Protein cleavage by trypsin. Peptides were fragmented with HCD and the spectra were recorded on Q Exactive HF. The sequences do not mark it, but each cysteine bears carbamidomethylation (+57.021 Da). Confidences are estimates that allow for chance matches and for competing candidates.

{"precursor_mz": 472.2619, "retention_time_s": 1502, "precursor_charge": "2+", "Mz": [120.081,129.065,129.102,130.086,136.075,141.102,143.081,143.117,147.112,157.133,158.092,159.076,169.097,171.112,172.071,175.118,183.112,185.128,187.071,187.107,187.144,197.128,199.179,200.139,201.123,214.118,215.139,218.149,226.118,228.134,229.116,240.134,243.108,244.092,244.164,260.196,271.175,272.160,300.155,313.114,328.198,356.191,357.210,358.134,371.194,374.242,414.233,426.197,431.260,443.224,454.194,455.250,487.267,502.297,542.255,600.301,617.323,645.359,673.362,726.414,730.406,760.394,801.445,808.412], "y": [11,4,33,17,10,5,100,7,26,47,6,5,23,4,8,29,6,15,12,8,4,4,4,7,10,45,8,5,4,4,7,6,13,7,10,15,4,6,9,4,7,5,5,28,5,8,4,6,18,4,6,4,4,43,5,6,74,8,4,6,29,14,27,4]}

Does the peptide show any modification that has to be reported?
None.

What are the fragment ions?
y1 +K = 147.112; y2 +I = 260.196; y3 +N = 374.242; y4 +G = 431.260; y5 +A = 502.297; y6 +D = 617.323; y7 +L = 730.406; y8 +A = 801.445; b2 +AA = 143.081; b3 +A = 214.118; y1-H2O = 129.102; y1-NH3 = 130.086; y3-NH3 = 357.210; y4-NH3 = 414.233; y6-NH3 = 600.301; int. AG = 129.065; int. AL-CO = 157.133; int. DA-CO = 159.076; int. GN = 172.071; int. AL = 185.128; int. DA = 187.071; int. NI-CO = 200.139; int. LD-CO = 201.123; int. NI = 228.134; int. LD = 229.116; int. AGN = 243.108; int. DAG = 244.092; int. ALD = 300.155; int. AGNI = 356.191; int. DAGN = 358.134; int. AALD = 371.194

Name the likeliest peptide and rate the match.
AAALDAGNIK
Est. probability: 0.99

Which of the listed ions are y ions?
y1, y2, y3, y4, y5, y6, y7 and y8.

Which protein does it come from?
Pre-mRNA-processing factor 40 homolog B (Prpf40b, Q80W14), residues 592 to 601.

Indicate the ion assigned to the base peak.
The ion at m/z 143.081 is b2, corresponding to the first 2 residues (AA), charge 1+.